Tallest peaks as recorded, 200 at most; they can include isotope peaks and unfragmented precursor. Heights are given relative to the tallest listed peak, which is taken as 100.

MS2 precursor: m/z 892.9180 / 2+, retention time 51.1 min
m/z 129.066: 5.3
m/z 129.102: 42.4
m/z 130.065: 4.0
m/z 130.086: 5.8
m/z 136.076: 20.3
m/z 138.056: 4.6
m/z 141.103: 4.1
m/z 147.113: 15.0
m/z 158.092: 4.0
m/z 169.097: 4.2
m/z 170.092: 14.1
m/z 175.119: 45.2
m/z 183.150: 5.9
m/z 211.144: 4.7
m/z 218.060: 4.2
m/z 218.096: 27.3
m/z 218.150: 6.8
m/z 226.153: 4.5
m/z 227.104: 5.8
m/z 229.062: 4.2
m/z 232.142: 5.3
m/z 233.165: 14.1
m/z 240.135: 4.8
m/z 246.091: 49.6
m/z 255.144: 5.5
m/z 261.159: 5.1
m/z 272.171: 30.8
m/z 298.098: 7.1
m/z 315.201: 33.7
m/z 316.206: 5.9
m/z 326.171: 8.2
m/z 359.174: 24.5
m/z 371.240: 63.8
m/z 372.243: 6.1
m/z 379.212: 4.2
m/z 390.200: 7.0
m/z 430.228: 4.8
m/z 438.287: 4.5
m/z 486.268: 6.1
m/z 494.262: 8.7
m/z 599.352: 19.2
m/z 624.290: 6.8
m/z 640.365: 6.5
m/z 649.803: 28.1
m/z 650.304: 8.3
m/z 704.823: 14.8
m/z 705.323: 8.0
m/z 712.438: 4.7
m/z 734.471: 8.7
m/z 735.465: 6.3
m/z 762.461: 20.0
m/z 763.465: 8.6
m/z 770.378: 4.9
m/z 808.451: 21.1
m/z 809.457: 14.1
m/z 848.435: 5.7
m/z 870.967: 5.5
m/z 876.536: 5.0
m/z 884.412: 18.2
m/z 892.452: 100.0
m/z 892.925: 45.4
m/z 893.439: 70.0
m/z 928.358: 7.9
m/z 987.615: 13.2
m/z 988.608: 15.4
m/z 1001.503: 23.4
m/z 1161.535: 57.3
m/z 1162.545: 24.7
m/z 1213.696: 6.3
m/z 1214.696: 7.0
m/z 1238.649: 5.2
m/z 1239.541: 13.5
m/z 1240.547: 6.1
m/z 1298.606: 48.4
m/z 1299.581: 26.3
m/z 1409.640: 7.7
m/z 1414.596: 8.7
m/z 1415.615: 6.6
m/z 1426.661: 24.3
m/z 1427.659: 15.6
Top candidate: NMIQHC(+57.02)C(+57.02)EILDVPR
Probability: 65%
Runners-up: NMIQHC(+57.02)C(+57.02)EIIDVPR, probability 30%
The sequence fits with Ile and with Leu.
Neutral mass: 1783.821 Da
Peak identities, assuming the first:
175.119  y1
272.171  y2
371.240  y3
486.268  y4
599.352  y5
712.438  y6
1001.503  y8
1161.535  y9
1298.606  y10
649.803  y10^2+
1426.661  y11
770.378  y12^2+
246.091  b2
359.174  b3
624.290  b5
1299.581  b10
1414.596  b11
158.092  y1-NH3
255.144  y2-NH3
1409.640  y11-NH3
704.823  y11-H2O^2+
229.062  b2-NH3
218.096  a2
884.412  precursor-NH3^2+
298.098  internal-HC(+57.02)
379.212  internal-IQH
372.243  y3 M+1
650.304  y10^2+ M+1
705.323  y11-H2O^2+ M+1
1162.545  y9 M+1
1427.659  y11 M+1

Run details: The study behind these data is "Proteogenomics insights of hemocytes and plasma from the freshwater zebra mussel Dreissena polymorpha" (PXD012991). Sample species: Dreissena polymorpha. Enzyme: trypsin. The instrument in this experiment was Q Exactive.